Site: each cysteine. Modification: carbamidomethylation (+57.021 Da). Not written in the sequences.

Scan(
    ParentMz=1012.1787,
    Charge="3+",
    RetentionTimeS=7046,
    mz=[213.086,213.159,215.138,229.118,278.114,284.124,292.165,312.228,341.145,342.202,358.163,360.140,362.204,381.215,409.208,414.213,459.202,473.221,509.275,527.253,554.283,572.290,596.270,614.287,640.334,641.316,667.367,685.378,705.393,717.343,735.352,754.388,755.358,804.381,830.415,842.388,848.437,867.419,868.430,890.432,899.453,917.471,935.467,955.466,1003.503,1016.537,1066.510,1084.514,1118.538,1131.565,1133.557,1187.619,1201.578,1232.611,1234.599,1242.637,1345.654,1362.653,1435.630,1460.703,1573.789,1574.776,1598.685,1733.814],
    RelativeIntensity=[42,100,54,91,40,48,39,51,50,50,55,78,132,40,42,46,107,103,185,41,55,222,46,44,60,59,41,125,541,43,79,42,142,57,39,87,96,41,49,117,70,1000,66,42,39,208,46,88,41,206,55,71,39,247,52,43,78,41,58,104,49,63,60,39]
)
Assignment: ITEEVIYSPADGSVIDLTDVPDPVFSQK 0.99
Modified residues: none
Formula: C136H212N30O48
Calculated monoisotopic mass: 3033.5070 Da
Bond coverage: 16 of 27
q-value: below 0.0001
Source protein: Phosphotransferase system enzyme IIA component (BATR1942_08975, A0ABM5LXX6)
Position in protein: 15-42
Organism: Bacillus atrophaeus
Assigned peaks: 917.47 (y8); 705.39 (y6); 1232.61 (y11); 572.29 (b5); 1016.54 (y9); 1131.57 (y10); 509.28 (y4); 362.20 (y3); 685.38 (b6); 1460.70 (y13); 473.22 (b4); 213.16 (internal-VI); 848.44 (b7); 229.12 (internal-EV); 360.14 (internal-TEE); 899.45 (y8-H2O); 935.47 (b8); 1574.78 (b15); 554.28 (b5-H2O); 215.14 (b2); 342.20 (internal-EVI); 341.15 (internal-PADG); 1573.79 (y14); 284.12 (internal-PAD); 409.21 (internal-VPDP); 213.09 (internal-PD); 1362.65 (b13); 667.37 (b6-H2O); 830.42 (b7-H2O)

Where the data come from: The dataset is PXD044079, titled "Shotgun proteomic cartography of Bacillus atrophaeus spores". The sample was prepared from Bacillus atrophaeus ATCC 9372. Enzyme: trypsin. Instrument used: Q Exactive HF.